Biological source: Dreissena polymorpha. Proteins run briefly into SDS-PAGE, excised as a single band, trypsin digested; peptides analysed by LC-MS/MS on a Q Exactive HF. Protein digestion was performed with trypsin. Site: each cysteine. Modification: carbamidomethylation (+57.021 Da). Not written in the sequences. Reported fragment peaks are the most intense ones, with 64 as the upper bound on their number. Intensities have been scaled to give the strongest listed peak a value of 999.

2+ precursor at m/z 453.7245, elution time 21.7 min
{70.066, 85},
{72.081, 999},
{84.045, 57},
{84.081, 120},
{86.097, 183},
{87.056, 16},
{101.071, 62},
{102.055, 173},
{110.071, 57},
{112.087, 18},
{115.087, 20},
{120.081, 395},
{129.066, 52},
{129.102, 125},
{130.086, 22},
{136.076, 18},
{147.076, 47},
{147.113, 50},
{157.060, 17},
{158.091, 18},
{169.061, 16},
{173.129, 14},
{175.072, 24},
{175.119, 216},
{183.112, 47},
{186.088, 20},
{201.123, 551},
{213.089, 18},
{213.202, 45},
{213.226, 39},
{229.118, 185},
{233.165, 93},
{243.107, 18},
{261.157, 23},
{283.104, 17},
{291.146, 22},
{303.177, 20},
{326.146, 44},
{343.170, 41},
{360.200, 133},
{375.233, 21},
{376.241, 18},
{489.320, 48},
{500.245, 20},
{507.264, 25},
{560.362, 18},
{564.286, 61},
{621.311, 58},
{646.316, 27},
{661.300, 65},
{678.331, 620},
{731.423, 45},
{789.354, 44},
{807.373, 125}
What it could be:
* VEGGGFGQR | 99%
Intensity explained: 73%
Cleavages seen: 8 of 8
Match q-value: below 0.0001
Protein match: Hyaluronan/mRNA-binding protein domain-containing protein (DPMN_092745, A0A9D4R0C1)
Residues: 130-138
Neutral mass: 905.434 Da
Assigned peaks:
72.081 immonium V
84.045 immonium E-H2O
101.071 immonium Q
102.055 immonium E
112.087 immonium R-NH3
120.081 immonium F
158.091 y1-NH3
175.119 y1
186.088 GQ internal
201.123 a2
229.118 b2
303.177 y2
343.170 y3-NH3
360.200 y3
507.264 y4
564.286 y5
621.311 y6
661.300 y7-NH3
678.331 y7
789.354 y8-H2O
807.373 y8